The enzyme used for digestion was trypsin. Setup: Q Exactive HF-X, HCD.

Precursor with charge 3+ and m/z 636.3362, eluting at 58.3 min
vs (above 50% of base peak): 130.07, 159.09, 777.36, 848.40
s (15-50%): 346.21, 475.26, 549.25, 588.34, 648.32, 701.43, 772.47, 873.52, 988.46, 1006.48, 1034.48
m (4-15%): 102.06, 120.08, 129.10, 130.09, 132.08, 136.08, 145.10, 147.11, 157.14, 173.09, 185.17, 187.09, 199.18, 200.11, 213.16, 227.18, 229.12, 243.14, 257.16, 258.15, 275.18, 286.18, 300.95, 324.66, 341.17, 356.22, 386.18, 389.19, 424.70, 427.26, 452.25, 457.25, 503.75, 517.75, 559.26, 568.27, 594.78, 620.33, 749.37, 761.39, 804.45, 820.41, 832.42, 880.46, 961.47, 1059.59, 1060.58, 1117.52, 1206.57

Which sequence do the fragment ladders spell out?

The precursor sits at m/z 636.3362 with charge 3+, so the neutral mass is 1905.987 Da.

The y series goes from the C-terminus, and its starting value is water plus a proton (19.018):
y1 147.11: +128.09 = K
y2 275.18: +128.07 = Q
y3 346.21: +71.03 = A
y4 475.26: +129.05 = E
y5 588.34: +113.08 = L/I
y6 701.43: +113.09 = L/I
y7 772.47: +71.04 = A
y8 873.52: +101.05 = T
y9 1059.59: +186.07 = W
MH+ - last y ion: 847.40 = a gap (residues unknown)

Take a proton (1.007) as the start and read the b series from the N-terminus:
b? 386.18: +385.17 = a gap (residues unknown)
b? 549.25: +163.07 = Y
b? 648.32: +99.07 = V
b? 777.36: +129.04 = E
b? 848.40: +71.04 = A
b? 1034.48: +186.08 = W
b? 1206.57: +172.09 = tentatively A + T, order unknown

That gives <385.17>YVEAWTALLEAQK; these steps do not settle the rest. Mass does not tell L from I, so L stands for either.

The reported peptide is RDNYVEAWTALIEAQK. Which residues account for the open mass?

The gap of 385.17 is RDN, calculated 385.171.
The peptide's calculated mass is 1905.958 Da.

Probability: 0.99
Explained peaks: imm. W 159.09, b7 848.40, b6 777.36, y7 772.47, y6 701.43, y5 588.34, y8 873.52, b4 549.25, y4 475.26, b5 648.32, y3 346.21, b8 1034.48, a7 820.41, y2 275.18, y1 147.11, b10-H2O++ 594.78, imm. Y 136.08, imm. E 102.06, y9 1059.59, y1-H2O 129.10, int TA 173.09, y2-NH3 258.15, b10 1206.57, int IE 243.14, b9-H2O++ 559.26, y4-H2O 457.25, b5++ 324.66, b6++ 389.19, int TA-CO 145.10, int LI-CO 199.18, b3 386.18, int TAL 286.18, b9-H2O 1117.52, y2-H2O 257.16, int LI 227.18, y1-NH3 130.09, b9++ 568.27, b7++ 424.70, a6 749.37, int LIE 356.22, a5 620.33, b8++ 517.75, int ALIE 427.26, int VE 229.12, int AQ 200.11